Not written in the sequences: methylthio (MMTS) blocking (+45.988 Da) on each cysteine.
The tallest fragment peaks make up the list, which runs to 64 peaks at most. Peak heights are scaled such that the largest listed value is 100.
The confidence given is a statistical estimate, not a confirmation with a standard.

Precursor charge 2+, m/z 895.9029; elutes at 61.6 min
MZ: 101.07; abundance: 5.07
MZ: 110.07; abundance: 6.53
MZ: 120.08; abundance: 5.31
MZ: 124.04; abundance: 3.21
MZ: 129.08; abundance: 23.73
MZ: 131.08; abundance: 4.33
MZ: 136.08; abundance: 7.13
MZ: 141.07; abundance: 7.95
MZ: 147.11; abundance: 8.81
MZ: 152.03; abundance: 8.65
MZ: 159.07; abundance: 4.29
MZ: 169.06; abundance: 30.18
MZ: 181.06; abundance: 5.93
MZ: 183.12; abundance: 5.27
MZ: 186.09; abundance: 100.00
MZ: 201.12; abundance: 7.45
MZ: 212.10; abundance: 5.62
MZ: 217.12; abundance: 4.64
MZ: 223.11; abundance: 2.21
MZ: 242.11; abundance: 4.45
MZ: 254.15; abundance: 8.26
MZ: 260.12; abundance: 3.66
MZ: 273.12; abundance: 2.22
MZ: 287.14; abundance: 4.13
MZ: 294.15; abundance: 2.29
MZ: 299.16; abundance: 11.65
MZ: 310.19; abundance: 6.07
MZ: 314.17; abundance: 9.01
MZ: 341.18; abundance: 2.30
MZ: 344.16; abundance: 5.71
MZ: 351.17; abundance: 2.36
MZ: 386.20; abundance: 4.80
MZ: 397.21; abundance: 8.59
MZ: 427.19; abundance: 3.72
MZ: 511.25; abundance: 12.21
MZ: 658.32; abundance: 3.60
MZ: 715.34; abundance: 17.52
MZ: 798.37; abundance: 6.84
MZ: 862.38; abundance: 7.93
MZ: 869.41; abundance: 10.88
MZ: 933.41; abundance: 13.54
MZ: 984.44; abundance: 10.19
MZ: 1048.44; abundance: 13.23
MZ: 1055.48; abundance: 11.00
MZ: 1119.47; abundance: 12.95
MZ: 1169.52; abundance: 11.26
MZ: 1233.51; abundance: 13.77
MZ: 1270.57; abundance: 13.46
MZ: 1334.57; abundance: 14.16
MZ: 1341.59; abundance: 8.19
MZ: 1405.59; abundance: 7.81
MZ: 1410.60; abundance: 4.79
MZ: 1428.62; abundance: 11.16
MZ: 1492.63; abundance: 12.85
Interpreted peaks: 147.11 y1 +K, 397.21 y3 +SY, 511.25 y4 +N, 658.32 y5 +F, 715.34 y6 +G, 862.38 y7 +M[Oxidation], 933.41 y8 +A, 1048.44 y9 +D, 1119.47 y10 +A, 1233.51 y11 +N, 1334.57 y12 +T, 1405.59 y13 +A, 1492.63 y14 +S, 186.09 b2 +GQ, 386.20 b4 +IS, 798.37 y7-CH4SO, 869.41 y8-CH4SO, 984.44 y9-CH4SO, 1055.48 y10-CH4SO, 1169.52 y11-CH4SO, 1270.57 y12-CH4SO, 169.06 b2-NH3, 201.12 internal-IS, 242.11 internal-SAT-H2O, 260.12 internal-SAT, 287.14 internal-ATN, 101.07 immonium Q, 120.08 immonium F, 136.08 immonium Y
Proposed peptide: GQISATNADAM[Oxidation]GFNSYK
Assignment confidence: 0.99
Calculated monoisotopic mass: 1789.7941 Da; Explained intensity: 71%; Cleavages seen: 14 of 16; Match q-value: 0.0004; Precursor neutral mass: 1789.791 Da; Order not fixed by the main ion series: G1-Q2, S15-Y16

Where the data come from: This one is from Campylobacter jejuni subsp. jejuni 81116. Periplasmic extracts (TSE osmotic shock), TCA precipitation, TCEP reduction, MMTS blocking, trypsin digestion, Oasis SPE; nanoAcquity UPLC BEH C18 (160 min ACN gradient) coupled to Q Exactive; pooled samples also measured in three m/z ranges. The sample: strain: 81116; genome: CP000814; material: cells; extract: periplasmic proteins (osmotic shock, TCA precipitation); medium: BHI with 5% fetal bovine serum; time: 16-18 h; setting: microaerobic, 37 °C. Proteolysis was carried out with trypsin. Instrument used: Q Exactive.